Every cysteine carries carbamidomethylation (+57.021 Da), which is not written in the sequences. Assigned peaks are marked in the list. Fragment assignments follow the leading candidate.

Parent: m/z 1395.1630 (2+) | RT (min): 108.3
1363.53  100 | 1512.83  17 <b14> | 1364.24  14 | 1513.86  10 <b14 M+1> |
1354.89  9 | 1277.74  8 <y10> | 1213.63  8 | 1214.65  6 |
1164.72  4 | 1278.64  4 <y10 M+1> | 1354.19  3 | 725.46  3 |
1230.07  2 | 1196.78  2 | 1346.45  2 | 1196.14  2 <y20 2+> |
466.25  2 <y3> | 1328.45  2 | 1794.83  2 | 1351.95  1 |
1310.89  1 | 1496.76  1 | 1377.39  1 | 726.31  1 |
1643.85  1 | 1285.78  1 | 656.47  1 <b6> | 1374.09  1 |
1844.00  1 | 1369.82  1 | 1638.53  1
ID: GVLETRPELSFPADM[Oxidation]YLEGSDQYR [very likely]
Elemental formula: C122H185N31O42S
Calculated mass: 2788.3014 Da
Matched intensity: 21%
Bonds covered: 4 of 23
Organism: Staphylococcus aureus
Residues the ladder does not order: G1-E4, T5-R6, P7-D14, M15-D21, Q22-R24

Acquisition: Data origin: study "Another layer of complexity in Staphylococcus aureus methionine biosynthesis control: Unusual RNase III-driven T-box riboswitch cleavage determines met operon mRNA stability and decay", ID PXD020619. The sample was sourced from Staphylococcus aureus subsp. aureus str. Newman. Digestion enzyme: trypsin. Acquired with CID fragmentation. MS2 resolution: low (0.5 m/z tolerance).